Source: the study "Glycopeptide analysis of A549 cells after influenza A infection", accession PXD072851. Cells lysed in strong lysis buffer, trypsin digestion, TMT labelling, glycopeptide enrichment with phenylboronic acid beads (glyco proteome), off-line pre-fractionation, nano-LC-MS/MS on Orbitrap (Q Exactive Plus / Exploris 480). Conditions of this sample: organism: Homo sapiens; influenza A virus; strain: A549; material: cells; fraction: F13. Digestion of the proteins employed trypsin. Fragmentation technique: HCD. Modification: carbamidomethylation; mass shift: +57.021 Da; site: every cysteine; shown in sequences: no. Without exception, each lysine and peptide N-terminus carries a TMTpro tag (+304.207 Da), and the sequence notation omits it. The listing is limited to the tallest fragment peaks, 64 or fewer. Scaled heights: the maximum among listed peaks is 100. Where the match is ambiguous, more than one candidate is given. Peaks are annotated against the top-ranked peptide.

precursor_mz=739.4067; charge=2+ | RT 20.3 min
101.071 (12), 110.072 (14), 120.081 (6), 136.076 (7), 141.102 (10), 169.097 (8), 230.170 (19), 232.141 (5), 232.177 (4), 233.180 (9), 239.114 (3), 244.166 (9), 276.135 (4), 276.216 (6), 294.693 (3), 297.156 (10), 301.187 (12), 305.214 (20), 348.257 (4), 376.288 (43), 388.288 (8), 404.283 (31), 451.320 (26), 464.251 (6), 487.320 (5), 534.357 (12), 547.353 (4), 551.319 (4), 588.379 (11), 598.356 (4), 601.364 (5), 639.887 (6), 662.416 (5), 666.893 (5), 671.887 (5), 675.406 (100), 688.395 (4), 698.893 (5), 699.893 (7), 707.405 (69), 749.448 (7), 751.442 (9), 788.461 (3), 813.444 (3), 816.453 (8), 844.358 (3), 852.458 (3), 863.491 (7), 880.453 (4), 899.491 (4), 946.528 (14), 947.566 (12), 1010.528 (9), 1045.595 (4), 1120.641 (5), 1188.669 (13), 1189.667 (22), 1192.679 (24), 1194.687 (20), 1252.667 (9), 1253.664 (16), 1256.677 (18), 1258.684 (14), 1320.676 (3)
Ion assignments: 451.320 = y1 +K | 598.356 = y2 +M(ox) | 813.444 = y4 +SQ | 464.251 = y5^2+ +N | 404.283 = b1 +V | 551.319 = b2 +M(ox) | 880.453 = b5 +NSQ | 534.357 = y2-CH4SO | 662.416 = y3-CH4SO | 749.448 = y4-CH4SO | 863.491 = y5-CH4SO | 1010.528 = y6-CH4SO | 487.320 = b2-CH4SO | 601.364 = b3-CH4SO | 688.395 = b4-CH4SO | 816.453 = b5-CH4SO | 376.288 = a1 | 852.458 = a5 | 707.405 = parent-CH4SO^2+ | 101.071 = Q immonium | 305.214 = intact tag
Proposed sequence: VM(ox)NSQM(ox)K - confident, 99%
PTMs: oxidation on M2 and oxidation on M6 | Formula: C49[13C]14H110N12[15N]4O19S2 | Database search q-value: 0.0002 | From protein: Charged multivesicular body protein 2b (CHMP2B, Q9UQN3) | Position in protein: 91-97 | Measured neutral mass: 1476.799 Da | Residues the ladder does not order: S4-Q5